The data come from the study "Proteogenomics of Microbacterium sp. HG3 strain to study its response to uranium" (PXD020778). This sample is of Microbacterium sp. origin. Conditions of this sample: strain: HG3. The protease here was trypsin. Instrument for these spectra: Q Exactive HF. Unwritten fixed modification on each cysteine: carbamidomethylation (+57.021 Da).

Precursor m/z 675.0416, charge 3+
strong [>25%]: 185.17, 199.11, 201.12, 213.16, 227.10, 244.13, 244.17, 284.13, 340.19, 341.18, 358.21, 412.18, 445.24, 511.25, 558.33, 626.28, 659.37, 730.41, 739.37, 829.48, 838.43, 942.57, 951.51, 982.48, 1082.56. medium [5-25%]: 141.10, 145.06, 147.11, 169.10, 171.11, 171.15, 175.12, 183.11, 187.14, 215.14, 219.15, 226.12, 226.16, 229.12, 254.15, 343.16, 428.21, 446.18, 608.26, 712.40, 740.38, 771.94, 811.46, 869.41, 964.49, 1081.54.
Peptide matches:
1. SGVPADQVDLVIVATISNPK (confidence 0.99)
Modified residues: none
Theoretical neutral mass: 2022.0997 Da
Precursor mass error: +1.6 ppm
Backbone bonds with an ion: 14 of 19
Stretches of unproven order: S1-G2, A5-D9
Fragment matches: 147.11 y1, 244.17 y2, 358.21 y3, 445.24 y4, 558.33 y5, 659.37 y6, 730.41 y7, 829.48 y8, 942.57 y9, 145.06 b2, 244.13 b3, 341.18 b4, 869.41 b9, 982.48 b10, 226.16 y2-H2O, 428.21 y4-NH3, 712.40 y7-H2O, 226.12 b3-H2O, 141.10 int(PA-CO), 169.10 int(PA), 171.11 int(VA), 183.11 int(IS-H2O), 185.17 int(LV-CO), 187.14 int(TI-CO), 201.12 int(IS), 213.16 int(LV), 215.14 int(TI), 229.12 int(DL), 254.15 int(GVP), 284.13 int(PAD), 343.16 int(DQV), 412.18 int(PADQ), 511.25 int(PADQV), 626.28 int(PADQVD)